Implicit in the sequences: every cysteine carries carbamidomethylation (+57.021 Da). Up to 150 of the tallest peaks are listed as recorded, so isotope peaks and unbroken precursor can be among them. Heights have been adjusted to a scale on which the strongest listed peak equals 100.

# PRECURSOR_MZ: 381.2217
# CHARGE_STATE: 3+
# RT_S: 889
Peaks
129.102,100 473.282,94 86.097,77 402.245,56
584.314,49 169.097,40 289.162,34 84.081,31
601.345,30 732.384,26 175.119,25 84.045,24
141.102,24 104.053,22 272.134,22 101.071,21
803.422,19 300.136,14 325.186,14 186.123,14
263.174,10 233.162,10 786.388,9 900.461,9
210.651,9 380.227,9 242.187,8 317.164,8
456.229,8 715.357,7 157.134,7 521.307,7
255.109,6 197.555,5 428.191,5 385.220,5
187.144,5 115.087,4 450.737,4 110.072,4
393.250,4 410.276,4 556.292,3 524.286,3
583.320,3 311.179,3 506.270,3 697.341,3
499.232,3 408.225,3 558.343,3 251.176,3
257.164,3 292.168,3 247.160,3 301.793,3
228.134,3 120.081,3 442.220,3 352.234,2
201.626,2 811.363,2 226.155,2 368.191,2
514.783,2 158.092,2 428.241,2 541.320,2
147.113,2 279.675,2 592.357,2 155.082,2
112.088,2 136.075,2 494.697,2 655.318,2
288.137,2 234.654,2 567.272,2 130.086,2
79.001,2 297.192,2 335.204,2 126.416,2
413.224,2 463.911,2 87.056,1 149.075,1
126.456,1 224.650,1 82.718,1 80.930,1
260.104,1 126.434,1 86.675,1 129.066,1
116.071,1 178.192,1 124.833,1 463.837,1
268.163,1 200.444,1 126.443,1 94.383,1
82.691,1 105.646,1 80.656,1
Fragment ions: {"175.12": "y1 +R", "289.16": "y2 +N", "402.25": "y3 +I", "201.63": "y3(2+)", "473.28": "y4 +A", "601.35": "y5 +Q", "732.38": "y6 +M", "803.42": "y7 +A", "900.46": "y8 +P", "450.74": "y8(2+)", "514.78": "y9(2+) +K", "242.19": "b2 +LK", "410.28": "b4 +PA", "541.32": "b5 +M", "158.09": "y1-17", "272.13": "y2-17", "385.22": "y3-17", "584.31": "y5-17", "715.36": "y6-17", "786.39": "y7-17", "442.22": "y8-17(2+)", "506.27": "y9-17(2+)", "393.25": "b4-17", "524.29": "b5-17", "141.10": "int. PA-28", "169.10": "int. PA", "226.16": "int. KP", "228.13": "int. IN", "260.10": "int. MQ", "297.19": "int. KPA", "300.14": "int. PAM", "499.23": "int. PAMQA", "84.05": "imm Q-17", "84.08": "imm K-17", "86.10": "imm L/I", "87.06": "imm N", "101.07": "imm Q", "104.05": "imm M", "112.09": "imm R-17"}
Suggested sequence: LKPAMQAINR
Confidence: very high
Chemical formula: C49H88N16O13S; Calculated mass: 1140.6437 Da; Error: -0.4 ppm; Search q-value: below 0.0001; Stretches of unproven order: none

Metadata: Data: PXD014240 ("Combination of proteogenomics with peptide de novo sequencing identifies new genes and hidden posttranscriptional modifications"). Organism: Sordaria macrospora. Recorded for this sample: strain: R19027 (wild type); genotype: wild type; genome: PRJNA391581; material: mycelium; time: 7 days; medium: BMM liquid medium; method: trypsin digestion, pH 8. Peptides were produced with trypsin as the protease.